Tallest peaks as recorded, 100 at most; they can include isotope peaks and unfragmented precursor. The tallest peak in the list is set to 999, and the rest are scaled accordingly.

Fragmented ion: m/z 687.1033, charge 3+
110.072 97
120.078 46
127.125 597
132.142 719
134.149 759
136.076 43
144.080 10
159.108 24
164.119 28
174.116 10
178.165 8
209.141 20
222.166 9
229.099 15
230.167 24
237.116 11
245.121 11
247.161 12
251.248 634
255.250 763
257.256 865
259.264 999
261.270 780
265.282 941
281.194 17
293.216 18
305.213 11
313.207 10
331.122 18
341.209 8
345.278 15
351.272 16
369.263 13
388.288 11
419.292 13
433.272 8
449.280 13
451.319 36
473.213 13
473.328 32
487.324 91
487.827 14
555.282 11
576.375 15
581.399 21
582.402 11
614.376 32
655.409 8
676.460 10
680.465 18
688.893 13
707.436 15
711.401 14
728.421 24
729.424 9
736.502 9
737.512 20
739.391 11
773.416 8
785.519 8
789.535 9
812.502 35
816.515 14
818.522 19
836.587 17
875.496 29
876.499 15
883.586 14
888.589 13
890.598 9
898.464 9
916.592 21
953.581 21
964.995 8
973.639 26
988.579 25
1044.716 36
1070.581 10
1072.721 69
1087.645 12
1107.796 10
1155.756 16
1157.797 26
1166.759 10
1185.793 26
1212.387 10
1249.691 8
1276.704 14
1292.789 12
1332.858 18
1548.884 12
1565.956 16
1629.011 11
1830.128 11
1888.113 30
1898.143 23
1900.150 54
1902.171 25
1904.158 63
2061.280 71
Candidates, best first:
1) (+304.21)-K(+304.21)VHVILYFK(+304.21) | 90%
PTMs: a TMTpro tag on the N-terminus, a TMTpro tag on K1 and a TMTpro tag on K9
Monoisotopic mass: 2058.3175 Da
Matched intensity: 30%
Observed mass: 2058.288 Da
Identified fragments: 110.072 H immonium; 120.078 F immonium; 127.125 reporter; 132.142 reporter; 134.149 reporter; 136.076 Y immonium; 305.213 whole tag; 369.263 b1^2; 451.319 y1; 487.324 b3^2; 487.827 b3^2 iso1; 737.512 b1; 836.587 b2; 973.639 b3; 1044.716 a4; 1072.721 b4; 1157.797 a5; 1185.793 b5

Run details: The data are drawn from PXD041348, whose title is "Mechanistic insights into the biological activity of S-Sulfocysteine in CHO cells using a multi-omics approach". Biological source: Cricetulus griseus. Sample conditions: run type: fraction series; strain: CHO-K1 GS; material: cells; extract: tryptic peptides, high pH reversed-phase fraction; fraction: fraction 4. Protein cleavage by trypsin. The mass spectrometer was timsTOF Pro.